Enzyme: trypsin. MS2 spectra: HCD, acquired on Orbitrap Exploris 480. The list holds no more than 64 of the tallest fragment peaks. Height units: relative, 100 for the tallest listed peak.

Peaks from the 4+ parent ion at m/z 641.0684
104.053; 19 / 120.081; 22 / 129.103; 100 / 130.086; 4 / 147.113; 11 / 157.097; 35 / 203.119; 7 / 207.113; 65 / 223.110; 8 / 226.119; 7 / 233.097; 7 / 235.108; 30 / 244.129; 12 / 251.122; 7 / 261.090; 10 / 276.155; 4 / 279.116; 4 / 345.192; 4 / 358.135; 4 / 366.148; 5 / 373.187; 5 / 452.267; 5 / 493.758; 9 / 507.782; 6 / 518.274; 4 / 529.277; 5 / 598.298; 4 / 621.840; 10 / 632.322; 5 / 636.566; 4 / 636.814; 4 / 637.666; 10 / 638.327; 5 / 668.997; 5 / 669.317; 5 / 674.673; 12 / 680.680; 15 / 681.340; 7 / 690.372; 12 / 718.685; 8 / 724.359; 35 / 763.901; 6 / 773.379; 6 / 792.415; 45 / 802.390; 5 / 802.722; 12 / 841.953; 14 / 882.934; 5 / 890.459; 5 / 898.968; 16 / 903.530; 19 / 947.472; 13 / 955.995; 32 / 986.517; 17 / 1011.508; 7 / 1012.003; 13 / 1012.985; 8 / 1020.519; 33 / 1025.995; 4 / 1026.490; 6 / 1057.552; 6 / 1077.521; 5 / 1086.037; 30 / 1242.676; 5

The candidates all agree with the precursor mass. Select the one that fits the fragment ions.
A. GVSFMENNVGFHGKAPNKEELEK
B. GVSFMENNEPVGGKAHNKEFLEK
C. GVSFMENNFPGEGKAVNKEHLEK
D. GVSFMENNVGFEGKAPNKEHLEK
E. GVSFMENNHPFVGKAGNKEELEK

A, GVSFMENNVGFHGKAPNKEELEK. b and y ions that find a matching peak: 24 for A, 14 for B, 14 for C, 17 for D and 15 for E.

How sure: 0.99
Explained peaks:
147.113 y1
276.155 y2
518.274 y4
986.517 y8
493.758 y8++
1057.552 y9
529.277 y9++
1242.676 y11
621.840 y11++
690.372 y12++
763.901 y13++
792.415 y14++
841.953 y15++
898.968 y16++
955.995 y17++
637.666 y17+++
1020.519 y18++
680.680 y18+++
1086.037 y19++
724.359 y19+++
773.379 y20+++
802.390 y21+++
157.097 b2
244.129 b3
130.086 y1-NH3
890.459 y16-NH3++
947.472 y17-NH3++
1011.508 y18-H2O++
1012.003 y18-NH3++
1077.521 y19-NH3++
226.119 b3-H2O
373.187 b4-H2O
129.103 a2
636.566 precursor-H2O++++
636.814 precursor-NH3++++
207.113 internal-SF-CO
233.097 internal-ME-CO
235.108 internal-SF
251.122 internal-FM-CO
261.090 internal-ME
279.116 internal-FM
358.135 internal-ENN
366.148 internal-SFM
104.053 imm. M
120.081 imm. F
802.722 y21+++ iso1